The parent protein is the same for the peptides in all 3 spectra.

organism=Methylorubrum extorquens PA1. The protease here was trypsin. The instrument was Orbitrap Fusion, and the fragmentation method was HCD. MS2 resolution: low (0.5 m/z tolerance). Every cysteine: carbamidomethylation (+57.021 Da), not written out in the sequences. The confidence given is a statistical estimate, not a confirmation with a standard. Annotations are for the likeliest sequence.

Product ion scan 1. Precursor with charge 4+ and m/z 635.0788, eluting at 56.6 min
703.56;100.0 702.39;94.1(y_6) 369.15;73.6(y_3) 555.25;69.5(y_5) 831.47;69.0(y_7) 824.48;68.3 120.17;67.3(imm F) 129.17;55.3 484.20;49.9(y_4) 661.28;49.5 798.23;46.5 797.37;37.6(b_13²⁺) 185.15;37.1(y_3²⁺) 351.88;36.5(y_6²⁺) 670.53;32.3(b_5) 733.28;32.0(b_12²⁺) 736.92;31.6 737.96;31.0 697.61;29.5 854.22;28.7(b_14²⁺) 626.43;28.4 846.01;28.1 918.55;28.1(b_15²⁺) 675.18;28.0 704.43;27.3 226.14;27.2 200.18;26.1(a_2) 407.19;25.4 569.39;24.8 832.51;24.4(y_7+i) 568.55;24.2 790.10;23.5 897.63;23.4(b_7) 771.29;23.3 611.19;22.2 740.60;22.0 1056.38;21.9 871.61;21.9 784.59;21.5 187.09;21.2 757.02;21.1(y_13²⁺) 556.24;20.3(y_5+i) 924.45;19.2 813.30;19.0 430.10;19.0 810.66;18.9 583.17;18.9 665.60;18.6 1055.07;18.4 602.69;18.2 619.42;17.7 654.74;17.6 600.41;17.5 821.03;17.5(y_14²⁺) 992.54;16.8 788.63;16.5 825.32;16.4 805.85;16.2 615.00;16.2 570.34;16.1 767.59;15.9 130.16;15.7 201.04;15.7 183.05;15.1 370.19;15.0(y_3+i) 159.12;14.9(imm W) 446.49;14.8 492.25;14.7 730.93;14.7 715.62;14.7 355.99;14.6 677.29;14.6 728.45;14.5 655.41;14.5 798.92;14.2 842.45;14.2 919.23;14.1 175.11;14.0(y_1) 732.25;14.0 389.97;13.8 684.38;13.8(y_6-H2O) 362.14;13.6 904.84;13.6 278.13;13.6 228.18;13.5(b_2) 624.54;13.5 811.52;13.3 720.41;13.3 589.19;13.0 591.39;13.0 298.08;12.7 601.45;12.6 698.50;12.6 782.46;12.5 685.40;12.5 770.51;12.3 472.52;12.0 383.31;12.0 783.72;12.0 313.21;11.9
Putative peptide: NLKWQNIKPQVDEIEFADGHR, almost certain, 99%

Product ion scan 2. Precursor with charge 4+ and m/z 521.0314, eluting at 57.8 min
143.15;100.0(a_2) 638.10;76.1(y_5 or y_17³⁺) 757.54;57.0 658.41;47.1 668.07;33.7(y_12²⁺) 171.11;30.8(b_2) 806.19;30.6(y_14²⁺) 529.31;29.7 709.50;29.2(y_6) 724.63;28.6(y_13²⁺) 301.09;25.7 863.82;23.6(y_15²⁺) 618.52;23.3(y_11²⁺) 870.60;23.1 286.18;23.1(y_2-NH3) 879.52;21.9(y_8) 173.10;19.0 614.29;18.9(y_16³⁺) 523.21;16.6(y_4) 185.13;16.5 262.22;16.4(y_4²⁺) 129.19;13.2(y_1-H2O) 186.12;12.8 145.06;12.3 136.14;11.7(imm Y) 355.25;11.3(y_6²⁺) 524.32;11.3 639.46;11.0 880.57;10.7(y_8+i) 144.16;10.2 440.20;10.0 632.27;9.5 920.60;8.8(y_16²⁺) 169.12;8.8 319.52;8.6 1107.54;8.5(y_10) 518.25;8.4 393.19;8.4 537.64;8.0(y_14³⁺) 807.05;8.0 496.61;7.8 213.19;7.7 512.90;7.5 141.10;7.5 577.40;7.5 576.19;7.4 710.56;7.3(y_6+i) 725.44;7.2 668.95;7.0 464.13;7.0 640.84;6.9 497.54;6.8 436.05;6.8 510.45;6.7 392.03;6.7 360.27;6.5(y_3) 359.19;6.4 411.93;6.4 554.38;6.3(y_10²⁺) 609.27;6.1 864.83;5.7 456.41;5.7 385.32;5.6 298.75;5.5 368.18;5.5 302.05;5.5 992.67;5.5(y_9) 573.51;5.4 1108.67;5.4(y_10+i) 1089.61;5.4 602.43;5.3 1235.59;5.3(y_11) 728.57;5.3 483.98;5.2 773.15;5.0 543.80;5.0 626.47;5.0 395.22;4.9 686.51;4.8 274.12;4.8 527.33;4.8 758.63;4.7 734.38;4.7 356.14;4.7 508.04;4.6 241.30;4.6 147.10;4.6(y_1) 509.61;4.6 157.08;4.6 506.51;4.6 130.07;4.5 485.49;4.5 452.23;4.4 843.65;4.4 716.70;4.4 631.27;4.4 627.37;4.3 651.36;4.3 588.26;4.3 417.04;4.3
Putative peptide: AVANDYIVKDIGLADYGRK, almost certain, 99%

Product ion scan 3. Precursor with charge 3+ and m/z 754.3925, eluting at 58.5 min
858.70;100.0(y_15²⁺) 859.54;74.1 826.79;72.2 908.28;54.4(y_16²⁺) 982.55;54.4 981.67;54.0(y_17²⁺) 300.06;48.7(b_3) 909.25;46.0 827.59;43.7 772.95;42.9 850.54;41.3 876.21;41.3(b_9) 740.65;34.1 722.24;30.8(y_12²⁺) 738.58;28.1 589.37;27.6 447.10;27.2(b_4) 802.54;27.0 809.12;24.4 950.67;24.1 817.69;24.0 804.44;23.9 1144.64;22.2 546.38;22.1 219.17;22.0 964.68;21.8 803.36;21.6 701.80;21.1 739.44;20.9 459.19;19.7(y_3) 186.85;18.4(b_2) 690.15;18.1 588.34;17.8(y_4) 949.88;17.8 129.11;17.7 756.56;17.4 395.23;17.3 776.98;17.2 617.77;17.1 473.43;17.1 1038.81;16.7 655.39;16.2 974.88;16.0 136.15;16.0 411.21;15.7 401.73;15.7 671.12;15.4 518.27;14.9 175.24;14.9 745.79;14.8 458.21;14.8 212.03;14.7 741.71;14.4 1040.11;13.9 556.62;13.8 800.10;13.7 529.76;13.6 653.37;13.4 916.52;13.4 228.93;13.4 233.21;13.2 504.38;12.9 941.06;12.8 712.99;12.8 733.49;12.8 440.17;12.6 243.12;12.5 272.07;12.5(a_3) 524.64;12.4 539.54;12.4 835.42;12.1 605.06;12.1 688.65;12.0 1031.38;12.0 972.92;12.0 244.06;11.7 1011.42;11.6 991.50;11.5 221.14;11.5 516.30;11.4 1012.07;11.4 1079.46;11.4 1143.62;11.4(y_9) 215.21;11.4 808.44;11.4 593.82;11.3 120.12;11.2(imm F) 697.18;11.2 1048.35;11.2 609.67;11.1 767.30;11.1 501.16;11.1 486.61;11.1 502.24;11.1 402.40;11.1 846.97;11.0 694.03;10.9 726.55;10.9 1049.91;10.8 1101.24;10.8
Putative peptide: ADIFVTATGNKDIITIEHM[+15.9949]R, almost certain, 99%

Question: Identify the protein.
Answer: Adenosylhomocysteinase (ahcY, A9VYP7).

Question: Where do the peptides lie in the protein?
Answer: AVANDYIVKDIGLADYGRK (2-20), ADIFVTATGNKDIITIEHMR (307-326), NLKWQNIKPQVDEIEFADGHR (351-371).

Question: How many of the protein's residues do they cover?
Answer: covered=60; length=468 residues; coverage=13%